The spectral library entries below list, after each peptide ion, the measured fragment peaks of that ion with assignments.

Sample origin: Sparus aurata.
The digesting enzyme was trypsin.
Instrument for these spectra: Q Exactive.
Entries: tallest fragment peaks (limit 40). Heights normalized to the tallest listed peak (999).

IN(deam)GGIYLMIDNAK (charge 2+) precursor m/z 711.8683
104.053 105 imm M
120.080 285
129.102 200 y1-H2O
130.085 126 y1-NH3
136.075 295 imm Y
143.117 205 internal-GI-CO
147.112 238 y1
171.112 113 internal-GI
218.148 166 y2
229.117 180 b2
230.076 572 internal-DN
249.158 111 internal-IY-CO
277.153 202 internal-IY
297.154 259
315.164 727 y3-NH3
325.148 258 b4-H2O
332.190 380 y3
343.159 651 b4
408.193 125 internal-YLM
411.221 100
428.247 452
430.190 126 y4-NH3
447.217 508 y4
478.227 145
506.222 252
545.235 92
560.300 408 y5
570.771 106
591.310 136 a6
619.305 164 b6
691.339 681 y6
750.343 115
804.423 593 y7
886.467 99
967.485 999 y8
1017.507 96
1080.572 131 y9
1137.589 107 y10
1194.610 143 y11
1309.637 431 y12
Probability correct: 0.99